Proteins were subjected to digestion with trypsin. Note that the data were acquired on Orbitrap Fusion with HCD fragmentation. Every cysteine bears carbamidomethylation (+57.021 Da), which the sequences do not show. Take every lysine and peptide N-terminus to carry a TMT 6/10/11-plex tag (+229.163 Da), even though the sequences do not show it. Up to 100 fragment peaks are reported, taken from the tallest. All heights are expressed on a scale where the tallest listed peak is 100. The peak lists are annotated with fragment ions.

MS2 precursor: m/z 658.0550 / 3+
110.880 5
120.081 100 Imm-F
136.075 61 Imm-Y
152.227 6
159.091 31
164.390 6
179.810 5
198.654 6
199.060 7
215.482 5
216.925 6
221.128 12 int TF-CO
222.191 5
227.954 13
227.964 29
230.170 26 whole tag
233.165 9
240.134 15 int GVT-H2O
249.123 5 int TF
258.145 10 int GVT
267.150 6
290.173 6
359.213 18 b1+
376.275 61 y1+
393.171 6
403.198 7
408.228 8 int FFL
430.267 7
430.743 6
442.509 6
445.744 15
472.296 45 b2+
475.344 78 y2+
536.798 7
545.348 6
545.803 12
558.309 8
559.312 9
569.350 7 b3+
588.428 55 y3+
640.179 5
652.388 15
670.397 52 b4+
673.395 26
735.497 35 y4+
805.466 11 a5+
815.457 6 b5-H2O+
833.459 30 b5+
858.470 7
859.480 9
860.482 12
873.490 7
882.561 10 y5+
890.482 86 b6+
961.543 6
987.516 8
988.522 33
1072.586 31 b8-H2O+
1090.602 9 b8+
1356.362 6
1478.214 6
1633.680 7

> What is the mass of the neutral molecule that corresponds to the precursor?
By the relation M = (m/z − 1.00728) × 3, M is 1971.143 Da.

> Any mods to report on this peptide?
Modifications to report: none.

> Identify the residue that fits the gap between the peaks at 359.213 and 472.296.
gap=113.083; residue=leucine or isoleucine (L/I); residue mass=113.084

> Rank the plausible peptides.
ELPTYGVTFFLVK (prob. 99%)

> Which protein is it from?
Rhea, isoform B (rhea, Q9VSL8), residues 313 to 325.

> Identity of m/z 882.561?
What appears at m/z 882.561 is y5+, namely the last 5 residues (FFLVK), charge 1+.

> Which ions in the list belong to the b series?
b1, b2, b3, b4, b5, b6 and b8.